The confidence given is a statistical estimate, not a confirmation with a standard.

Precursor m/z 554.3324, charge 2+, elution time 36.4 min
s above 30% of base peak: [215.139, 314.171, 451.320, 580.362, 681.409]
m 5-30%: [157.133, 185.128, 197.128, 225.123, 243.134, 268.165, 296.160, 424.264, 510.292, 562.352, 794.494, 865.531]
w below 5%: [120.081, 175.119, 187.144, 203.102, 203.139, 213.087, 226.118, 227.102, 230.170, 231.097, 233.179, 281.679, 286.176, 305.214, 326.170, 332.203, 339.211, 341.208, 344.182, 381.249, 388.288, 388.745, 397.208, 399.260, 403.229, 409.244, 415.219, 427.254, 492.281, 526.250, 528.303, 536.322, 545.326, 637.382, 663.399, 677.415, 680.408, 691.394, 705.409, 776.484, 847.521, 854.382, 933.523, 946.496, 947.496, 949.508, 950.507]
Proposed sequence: ELALTEK[TMTpro] (confidence 99%)
Precursor mass error: -0.5 ppm | Share of listed intensity explained: 83% | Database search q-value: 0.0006 | Protein: Protein-arginine deiminase type-2 (Padi2, Q08642) | Position in protein: 566-572 | Protein's organism: Mus musculus | Order not shown by the fragments: E1-L2
Assignments: 157.13 is int(LA-28) | 185.13 is int(LA) | 203.10 is int(TE-28) | 213.09 is int(TE-18) | 215.14 is a2 | 225.12 is b2-18 | 231.10 is int(TE) | 243.13 is b2 | 286.18 is a3 | 296.16 is b3-18 | 305.21 is intact tag | 314.17 is b3 | 326.17 is int(LTE-18) | 344.18 is int(LTE) | 388.75 is y4-18^2 | 399.26 is a4 | 409.24 is b4-18 | 415.22 is int(ALTE) | 424.26 is y5-18^2 | 427.25 is b4 | 451.32 is y1 | 510.29 is b5-18 | 528.30 is b5 | 545.33 is parent-18^2 | 562.35 is y2-18 | 580.36 is y2 | 663.40 is y3-18 | 681.41 is y3 | 776.48 is y4-18 | 794.49 is y4 | 847.52 is y5-18 | 865.53 is y5

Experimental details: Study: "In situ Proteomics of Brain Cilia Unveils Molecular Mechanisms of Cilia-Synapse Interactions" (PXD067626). In terms of species, the sample is from Mus musculus. Sample conditions: extract: streptavidin-enriched biotinylated proteins; fraction: fraction 2. The enzyme used for digestion was trypsin. Ions fragmented via HCD.